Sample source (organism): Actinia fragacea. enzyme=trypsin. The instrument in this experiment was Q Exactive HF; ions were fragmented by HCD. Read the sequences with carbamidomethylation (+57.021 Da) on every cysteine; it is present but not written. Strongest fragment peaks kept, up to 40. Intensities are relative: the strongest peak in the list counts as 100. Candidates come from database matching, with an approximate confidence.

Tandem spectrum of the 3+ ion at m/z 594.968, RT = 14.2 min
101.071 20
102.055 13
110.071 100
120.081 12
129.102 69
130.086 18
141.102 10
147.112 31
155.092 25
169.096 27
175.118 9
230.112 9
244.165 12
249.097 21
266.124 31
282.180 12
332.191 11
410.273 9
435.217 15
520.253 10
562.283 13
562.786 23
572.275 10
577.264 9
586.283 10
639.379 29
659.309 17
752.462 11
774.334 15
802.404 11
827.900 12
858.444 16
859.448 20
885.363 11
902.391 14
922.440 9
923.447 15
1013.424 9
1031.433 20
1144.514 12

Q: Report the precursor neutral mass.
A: Evaluating 3 × (m/z − 1.00728) gives 1781.882 Da.

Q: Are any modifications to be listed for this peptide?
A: No reportable modification.

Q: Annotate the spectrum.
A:
147.112: y1 +K
435.217: y4 +SNS
572.275: y5 +H
659.309: y6 +S
774.334: y7 +D
902.391: y8 +Q
1031.433: y9 +E
1144.514: y10 +I
827.900: y15^2
410.273: b4
639.379: b6 +TQ
752.462: b7 +I
129.102: y1-H2O
130.086: y1-NH3
885.363: y8-NH3
1013.424: y9-H2O
141.102: int(PA-CO)
169.096: int(PA)
230.112: int(TQ)
282.180: int(PAL)
101.071: Imm-Q
102.055: Imm-E
110.071: Imm-H

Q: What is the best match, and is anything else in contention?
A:
* KPALTQIEQDSHSNSK (prob. 99%)

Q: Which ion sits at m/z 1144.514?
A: m/z: 1144.514 | Ion: y10 | Description: the last 10 residues (IEQDSHSNSK), charge 1+

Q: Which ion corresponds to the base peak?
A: The identity of the m/z 110.071 peak is Imm-H: the immonium ion of histidine.

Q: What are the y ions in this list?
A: y1, y4, y5, y6, y7, y8, y9, y10 and y15.

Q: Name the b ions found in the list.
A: b4, b6 and b7.